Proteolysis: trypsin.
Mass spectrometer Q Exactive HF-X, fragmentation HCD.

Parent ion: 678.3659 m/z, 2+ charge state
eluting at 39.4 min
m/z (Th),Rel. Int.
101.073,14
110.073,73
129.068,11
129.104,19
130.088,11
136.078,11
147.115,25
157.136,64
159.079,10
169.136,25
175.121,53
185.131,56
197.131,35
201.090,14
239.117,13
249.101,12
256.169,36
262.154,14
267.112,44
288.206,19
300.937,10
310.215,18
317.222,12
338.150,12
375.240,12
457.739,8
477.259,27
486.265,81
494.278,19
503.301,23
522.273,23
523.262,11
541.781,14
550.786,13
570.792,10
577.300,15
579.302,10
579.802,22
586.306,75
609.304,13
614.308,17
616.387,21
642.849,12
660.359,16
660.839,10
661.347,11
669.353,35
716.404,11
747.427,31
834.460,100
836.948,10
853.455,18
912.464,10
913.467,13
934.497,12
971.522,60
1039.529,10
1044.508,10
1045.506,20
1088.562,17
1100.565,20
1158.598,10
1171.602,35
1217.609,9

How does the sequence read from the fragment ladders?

Precursor: m/z 678.3659; charge: 2+; neutral mass: 1354.717 Da.

y series, C-terminal residue first, counted from water plus a proton (19.018):
y1 175.121: +156.103 = R
y2 262.154: +87.033 = S
y3 375.240: +113.086 = L/I
y4 503.301: +128.061 = Q
y5 616.387: +113.086 = L/I
y6 747.427: +131.040 = M
y7 834.460: +87.033 = S
y8 971.522: +137.062 = H
y9 1100.565: +129.043 = E
y10 1171.602: +71.037 = A
Delta mass, final y ion to intact peptide (MH+): 184.12 = perhaps A + L/I (order unknown)

b ladder as read from the N-terminus, with a proton (1.007) as the base:
b2 185.131: +184.124 = perhaps A + L/I (order unknown)
b3 256.169: +71.038 = A
b5 522.273: +266.104 = perhaps E + H (order unknown)
b6 609.304: +87.031 = S

Putting the steps together: [184.124 Da]AEHSMLQLSR. This is not a full sequence. L = Leu or Ile.

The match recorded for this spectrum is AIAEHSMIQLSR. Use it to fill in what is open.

AI weighs 184.121, for the gap of 184.124.
Peptide mass: 1354.703 Da (calculated).

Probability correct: 99%
Explained peaks: 101.073 [immonium Q]; 110.073 [immonium H]; 157.136 [a2]; 175.121 [y1]; 185.131 [b2]; 201.090 [internal AE]; 239.117 [internal EH-CO]; 249.101 [internal EH-H2O]; 256.169 [b3]; 262.154 [y2]; 267.112 [internal EH]; 338.150 [internal AEH]; 375.240 [y3]; 477.259 [y8-H2O++]; 486.265 [y8++]; 494.278 [a5]; 503.301 [y4]; 522.273 [b5]; 541.781 [y9-H2O++]; 550.786 [y9++]; 577.300 [y10-H2O++]; 586.306 [y10++]; 609.304 [b6]; 616.387 [y5]; 642.849 [y11++]; 747.427 [y6]; 834.460 [y7]; 971.522 [y8]; 1100.565 [y9]; 1171.602 [y10]